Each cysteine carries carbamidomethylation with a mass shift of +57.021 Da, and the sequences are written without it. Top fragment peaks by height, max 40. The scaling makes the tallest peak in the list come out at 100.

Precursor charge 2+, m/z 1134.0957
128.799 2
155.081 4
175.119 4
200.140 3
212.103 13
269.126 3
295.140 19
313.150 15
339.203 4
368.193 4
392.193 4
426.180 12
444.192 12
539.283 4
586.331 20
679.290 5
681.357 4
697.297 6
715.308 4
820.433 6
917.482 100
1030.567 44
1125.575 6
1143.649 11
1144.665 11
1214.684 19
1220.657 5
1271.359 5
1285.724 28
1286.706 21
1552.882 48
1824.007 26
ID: MPGGTPSSPGLAAILPSFPSNLR (probable)
Molecular formula: C101H163N27O30S
Error: -0.5 ppm
Intensity explained: 88%
Backbone bonds with an ion: 10 of 22
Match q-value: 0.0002
Source protein: Fatty acid oxidation complex subunit alpha (fadJ, A0A045IX35)
Neutral mass: 2266.177 Da
Residues whose order the peaks leave open: M1-T5, P6-S8, P9-L11, S17-F18, P19-L22
Peak labels:
917.482	y8
1552.882	y15
1030.567	y9
1285.724	y12
1824.007	y18
1286.706	y12 iso1
586.331	y5
1214.684	y11
313.150	int. PGGT
212.103	int. PGG
426.180	b5-H2O
444.192	b5
1144.665	y10 iso1
1143.649	y10
697.297	b8-H2O
820.433	y7
1125.575	precursor-NH3^2
715.308	b8
175.119	y1
339.203	int. PGLA
539.283	int. PSSPGL
155.081	int. PG

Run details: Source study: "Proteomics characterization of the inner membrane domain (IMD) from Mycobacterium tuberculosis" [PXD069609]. The specimen is from Mycobacterium tuberculosis TBR27. Membrane fractions pelleted, SDS-PAGE short run, in-gel trypsin digestion; nanoLC on C18 column, 150 min gradient, Q Exactive DDA, HCD. Conditions of this sample: material: inner membrane domain fraction; medium: Middlebrook 7H9 with OADC. The proteins had been digested by trypsin. Spectra were acquired on Q Exactive.